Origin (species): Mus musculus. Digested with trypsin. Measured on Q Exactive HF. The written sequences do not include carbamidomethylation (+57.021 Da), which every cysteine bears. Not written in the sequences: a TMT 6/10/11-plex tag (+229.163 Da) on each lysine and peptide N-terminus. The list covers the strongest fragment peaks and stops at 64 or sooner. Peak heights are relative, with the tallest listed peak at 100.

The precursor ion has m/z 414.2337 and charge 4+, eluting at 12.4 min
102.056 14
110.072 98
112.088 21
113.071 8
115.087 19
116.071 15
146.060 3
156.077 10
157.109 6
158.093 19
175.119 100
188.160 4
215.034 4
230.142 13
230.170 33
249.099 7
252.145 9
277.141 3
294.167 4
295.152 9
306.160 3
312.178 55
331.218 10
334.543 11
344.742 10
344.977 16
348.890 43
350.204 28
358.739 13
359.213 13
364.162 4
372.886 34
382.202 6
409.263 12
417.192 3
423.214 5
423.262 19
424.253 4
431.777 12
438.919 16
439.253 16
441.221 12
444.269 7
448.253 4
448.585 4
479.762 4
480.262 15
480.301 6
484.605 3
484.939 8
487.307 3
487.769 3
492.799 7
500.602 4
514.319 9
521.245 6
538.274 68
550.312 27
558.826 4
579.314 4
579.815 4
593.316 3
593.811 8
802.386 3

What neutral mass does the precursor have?
Computed: 1652.906 Da. Method: (m/z − 1.00728) × 4.

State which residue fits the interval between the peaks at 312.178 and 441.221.
That is a gap of 129.043, so it matches glutamate (E) (residue mass 129.043).

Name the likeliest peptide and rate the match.
* EKERDPEHR, 99%

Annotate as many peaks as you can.
  102.056 immonium E
  110.072 immonium H
  112.088 immonium R-NH3
  157.109 y1-H2O
  158.093 y1-NH3
  175.119 y1
  230.170 tag ion
  294.167 y2-H2O
  295.152 y2-NH3
  312.178 y2
  331.218 a1
  334.543 b4 3+
  358.739 b2 2+
  359.213 b1
  364.162 int(PEH)
  372.886 b5 3+
  423.214 y3-H2O
  423.262 b3 2+
  441.221 y3
  448.253 b7 3+
  448.585 b7 3+ 13C
  487.307 int(KE)
  492.799 b4-NH3 2+
  521.245 y4-NH3
  538.274 y4
  550.312 b5-NH3 2+
  558.826 b5 2+

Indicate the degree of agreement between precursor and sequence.
Taking 414.2323 as the calculated m/z, the error equals +3.4 ppm.

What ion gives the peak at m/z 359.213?
What appears at m/z 359.213 is b1, namely the first residue (E), charge 1+.

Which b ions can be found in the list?
b1, b2, b3, b4, b5 and b7.